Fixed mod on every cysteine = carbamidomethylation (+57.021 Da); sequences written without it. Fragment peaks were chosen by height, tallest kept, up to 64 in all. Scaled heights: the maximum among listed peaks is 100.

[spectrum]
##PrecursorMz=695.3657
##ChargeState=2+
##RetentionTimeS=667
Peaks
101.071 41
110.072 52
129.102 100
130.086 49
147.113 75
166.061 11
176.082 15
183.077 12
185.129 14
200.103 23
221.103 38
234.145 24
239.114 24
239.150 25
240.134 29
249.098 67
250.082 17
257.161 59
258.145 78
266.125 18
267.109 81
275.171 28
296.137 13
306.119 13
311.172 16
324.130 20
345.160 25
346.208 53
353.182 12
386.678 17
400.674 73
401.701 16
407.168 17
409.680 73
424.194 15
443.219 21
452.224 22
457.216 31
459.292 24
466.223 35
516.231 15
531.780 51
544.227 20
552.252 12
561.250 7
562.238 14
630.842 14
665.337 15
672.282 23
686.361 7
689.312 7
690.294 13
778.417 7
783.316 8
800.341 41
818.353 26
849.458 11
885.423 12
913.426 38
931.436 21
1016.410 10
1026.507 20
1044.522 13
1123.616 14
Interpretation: EHGTHQQLLAQK
Match confidence: 99%
Lower-ranked matches: none
Mods: none
Chemical formula: C59H96N20O19
Monoisotopic mass: 1388.7161 Da
Mass error: +0.6 ppm
Cleavages seen: 10 of 11
Measured neutral mass: 1388.717 Da
Order taken from the database: T4-H5
Peak annotations: {"147.113": "y1 +K", "275.171": "y2 +Q", "346.208": "y3 +A", "459.292": "y4 +L", "1123.616": "y10", "630.842": "y11++ +H", "267.109": "b2 +EH", "324.130": "b3 +G", "562.238": "b5 +TH", "690.294": "b6 +Q", "818.353": "b7 +Q", "409.680": "b7++", "931.436": "b8 +L", "466.223": "b8++", "1044.522": "b9 +L", "129.102": "y1-H2O", "130.086": "y1-NH3", "257.161": "y2-H2O", "258.145": "y2-NH3", "249.098": "b2-H2O", "306.119": "b3-H2O", "407.168": "b4-H2O", "544.227": "b5-H2O", "672.282": "b6-H2O", "800.341": "b7-H2O", "400.674": "b7-H2O++", "913.426": "b8-H2O", "457.216": "b8-H2O++", "1026.507": "b9-H2O", "239.114": "a2", "296.137": "a3", "686.361": "precursor-H2O++", "185.129": "int LA", "200.103": "int AQ", "266.125": "int HQ", "424.194": "int GTHQ", "101.071": "immonium Q", "110.072": "immonium H"}

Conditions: Sampled organism(s): Mus musculus. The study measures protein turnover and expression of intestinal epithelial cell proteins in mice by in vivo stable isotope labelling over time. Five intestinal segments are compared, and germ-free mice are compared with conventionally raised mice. The protease here was trypsin. Fragmentation was done with HCD.